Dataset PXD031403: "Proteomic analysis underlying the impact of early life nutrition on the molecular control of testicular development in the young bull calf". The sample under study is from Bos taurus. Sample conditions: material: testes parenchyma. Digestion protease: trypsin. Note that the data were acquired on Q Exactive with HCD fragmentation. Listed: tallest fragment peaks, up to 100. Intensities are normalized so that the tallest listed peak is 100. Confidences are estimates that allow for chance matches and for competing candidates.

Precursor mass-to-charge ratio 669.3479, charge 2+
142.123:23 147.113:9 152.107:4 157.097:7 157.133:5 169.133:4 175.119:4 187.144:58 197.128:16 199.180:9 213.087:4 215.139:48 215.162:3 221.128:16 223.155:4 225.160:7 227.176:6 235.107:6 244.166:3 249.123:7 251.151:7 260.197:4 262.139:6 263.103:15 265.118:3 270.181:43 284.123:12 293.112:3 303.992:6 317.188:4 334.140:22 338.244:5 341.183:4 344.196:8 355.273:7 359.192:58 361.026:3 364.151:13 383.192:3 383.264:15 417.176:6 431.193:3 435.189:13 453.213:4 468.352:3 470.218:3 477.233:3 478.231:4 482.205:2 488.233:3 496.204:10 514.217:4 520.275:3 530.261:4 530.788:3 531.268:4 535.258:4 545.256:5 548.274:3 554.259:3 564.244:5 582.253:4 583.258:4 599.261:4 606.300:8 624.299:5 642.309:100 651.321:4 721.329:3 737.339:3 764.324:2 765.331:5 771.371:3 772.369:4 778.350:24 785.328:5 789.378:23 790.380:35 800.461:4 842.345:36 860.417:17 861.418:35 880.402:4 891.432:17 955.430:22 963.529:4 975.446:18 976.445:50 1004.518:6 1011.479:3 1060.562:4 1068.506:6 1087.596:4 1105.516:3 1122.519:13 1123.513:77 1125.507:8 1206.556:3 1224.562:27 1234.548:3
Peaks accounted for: b_3 = 270.181; y_7 = 842.345; y_7-CH4SO = 778.350; y_8 = 955.430; y_8-CH4SO = 891.432; b_4 = 383.264; y_5-CH4SO = 606.300; b_2 = 157.097; y_9-CH4SO = 1004.518; y_9 = 1068.506; y_6 = 785.328; y_1 = 175.119; y_4 = 599.261; y_4-CH4SO = 535.258; y_6-CH4SO = 721.329
Candidate: GVLLLGDAYNM(ox)R - very likely, 90%
Modifications: oxidation on M11 | Elemental formula: C58H96N16O18S | Calculated monoisotopic mass: 1336.6809 Da | Cleavages seen: 7 of 11 | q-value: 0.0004 | Protein match: Squalene monooxygenase (SQLE, A5D9A8) | Protein's organism: Bos taurus | Stretches of unproven order: G1-V2, D7-A8, Y9-M11
Likely co-fragmented peptide: ITFDAFPGEPDK/2 at m/z 668.82, with y_1 = 147.113; b_2 = 215.139; y_2 = 262.139; y_3 = 359.192; b_4 = 477.233; y_4 = 488.233; y_5 = 545.256; b_5 = 548.274; y_6 = 642.309; y_7 = 789.378; y_8 = 860.417; y_9 = 975.446